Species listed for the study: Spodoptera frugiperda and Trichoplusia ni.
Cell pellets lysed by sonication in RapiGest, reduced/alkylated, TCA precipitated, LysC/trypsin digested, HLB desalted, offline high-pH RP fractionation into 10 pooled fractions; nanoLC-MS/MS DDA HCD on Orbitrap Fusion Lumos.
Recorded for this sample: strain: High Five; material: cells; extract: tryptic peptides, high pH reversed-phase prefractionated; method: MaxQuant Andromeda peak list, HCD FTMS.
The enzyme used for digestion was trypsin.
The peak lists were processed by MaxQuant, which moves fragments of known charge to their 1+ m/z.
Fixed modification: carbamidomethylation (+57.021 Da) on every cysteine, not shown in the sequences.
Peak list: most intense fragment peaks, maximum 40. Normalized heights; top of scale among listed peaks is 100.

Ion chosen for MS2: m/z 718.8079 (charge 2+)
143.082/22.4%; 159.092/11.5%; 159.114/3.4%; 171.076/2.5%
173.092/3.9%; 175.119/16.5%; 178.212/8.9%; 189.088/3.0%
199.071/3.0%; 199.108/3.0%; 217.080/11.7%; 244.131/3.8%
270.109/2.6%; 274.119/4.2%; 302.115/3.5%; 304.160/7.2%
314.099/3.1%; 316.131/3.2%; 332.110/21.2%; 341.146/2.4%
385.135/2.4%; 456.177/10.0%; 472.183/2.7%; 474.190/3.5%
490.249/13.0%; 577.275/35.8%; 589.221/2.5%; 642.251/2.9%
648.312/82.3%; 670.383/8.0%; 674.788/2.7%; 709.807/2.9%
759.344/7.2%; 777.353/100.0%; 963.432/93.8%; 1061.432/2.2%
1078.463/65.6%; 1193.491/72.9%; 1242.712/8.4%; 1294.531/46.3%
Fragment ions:
| m/z | ion |
|---|---|
| 175.12 | y1 +R |
| 304.16 | y2 +E |
| 490.25 | y3 +W |
| 577.28 | y4 +S |
| 648.31 | y5 +A |
| 777.35 | y6 +E |
| 963.43 | y7 +W |
| 1078.46 | y8 +D |
| 1193.49 | y9 +D |
| 1294.53 | y10 +T |
| 143.08 | b2 +AA |
| 244.13 | b3 +T |
| 474.19 | b5 +DD |
| 759.34 | y6-H2O |
| 1061.43 | y8-NH3 |
| 341.15 | b4-H2O |
| 456.18 | b5-H2O |
| 642.25 | b6-H2O |
| 709.81 | prec-H2O(2+) |
| 173.09 | internal AT |
| 189.09 | internal TD-CO |
| 199.07 | internal TD-H2O |
| 217.08 | internal TD |
| 274.12 | internal SW |
| 302.12 | internal DW |
| 314.10 | internal TDD-H2O |
| 316.13 | internal WE |
| 332.11 | internal TDD |
| 159.09 | immonium W |
First choice: AATDDWEASWER
Posterior probability: 0.99
Modified residues: none | Share of listed intensity explained: 93% | Cleavages seen: 10 of 11 | Taxon: Trichoplusia ni